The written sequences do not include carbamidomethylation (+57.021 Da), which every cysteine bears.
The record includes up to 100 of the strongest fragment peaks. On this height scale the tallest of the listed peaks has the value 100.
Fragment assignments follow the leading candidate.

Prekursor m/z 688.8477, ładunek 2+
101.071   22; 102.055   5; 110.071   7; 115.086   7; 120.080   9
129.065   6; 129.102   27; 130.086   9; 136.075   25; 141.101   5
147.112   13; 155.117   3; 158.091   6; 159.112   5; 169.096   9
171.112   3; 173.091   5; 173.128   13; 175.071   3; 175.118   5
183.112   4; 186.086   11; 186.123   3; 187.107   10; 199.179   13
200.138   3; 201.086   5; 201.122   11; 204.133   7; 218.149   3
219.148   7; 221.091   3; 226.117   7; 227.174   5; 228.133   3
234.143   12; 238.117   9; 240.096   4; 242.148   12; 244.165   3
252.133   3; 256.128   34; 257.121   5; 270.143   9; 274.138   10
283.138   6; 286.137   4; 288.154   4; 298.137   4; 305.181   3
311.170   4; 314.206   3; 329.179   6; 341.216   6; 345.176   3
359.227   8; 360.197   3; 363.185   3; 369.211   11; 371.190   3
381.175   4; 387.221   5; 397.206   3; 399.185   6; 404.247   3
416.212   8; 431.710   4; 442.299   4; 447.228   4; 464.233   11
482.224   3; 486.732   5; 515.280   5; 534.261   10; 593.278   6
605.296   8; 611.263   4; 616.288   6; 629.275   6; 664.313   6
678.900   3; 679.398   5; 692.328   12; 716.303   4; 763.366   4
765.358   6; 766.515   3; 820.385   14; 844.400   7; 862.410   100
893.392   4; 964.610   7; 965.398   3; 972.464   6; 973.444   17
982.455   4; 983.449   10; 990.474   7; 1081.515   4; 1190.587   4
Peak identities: 147.112 -> y1 +K | 234.143 -> y2 +S | 363.185 -> y3 +E | 464.233 -> y4 +T | 593.278 -> y5 +E | 664.313 -> y6 +A | 765.358 -> y7 +T | 862.410 -> y8 +P | 431.710 -> y8 2+ | 990.474 -> y9 +Q | 1190.587 -> y11 +SL | 187.107 -> b2 +VS | 274.138 -> b3 +S | 387.221 -> b4 +L | 515.280 -> b5 +Q | 129.102 -> y1-H2O | 130.086 -> y1-NH3 | 345.176 -> y3-H2O | 844.400 -> y8-H2O | 972.464 -> y9-H2O | 973.444 -> y9-NH3 | 486.732 -> y9-H2O 2+ | 169.096 -> b2-H2O | 256.128 -> b3-H2O | 369.211 -> b4-H2O | 159.112 -> a2 | 359.227 -> a4 | 252.133 -> internal PTA-H2O | 270.143 -> internal PTA | 288.154 -> internal SSL | 311.170 -> internal SLQ-H2O | 329.179 -> internal SLQ | 399.185 -> internal PTAE | 416.212 -> internal SSLQ | 629.275 -> internal PTAETE | 101.071 -> Q immonium | 102.055 -> E immonium
Plausible peptides:
  VSSLQPTAETESK 99%
Calculated monoisotopic mass: 1375.6831 Da | Mass error: -1.6 ppm | Share of listed intensity explained: 52% | Cleavages seen: 11 of 12 | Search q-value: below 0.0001 | Species: Sparus aurata
Probably co-isolated: QGPQPTPVKPVVK [z=2] - 186.086 -> b2 | 283.138 -> b3 | 442.299 -> y4 | 766.515 -> y7 | 964.610 -> y9

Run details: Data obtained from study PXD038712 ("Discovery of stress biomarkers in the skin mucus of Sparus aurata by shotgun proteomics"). The biological material was derived from Sparus aurata. Sample details: material: skin mucus; treatment: hypoxia. The protein sample was treated with trypsin for digestion. MS instrument: Q Exactive.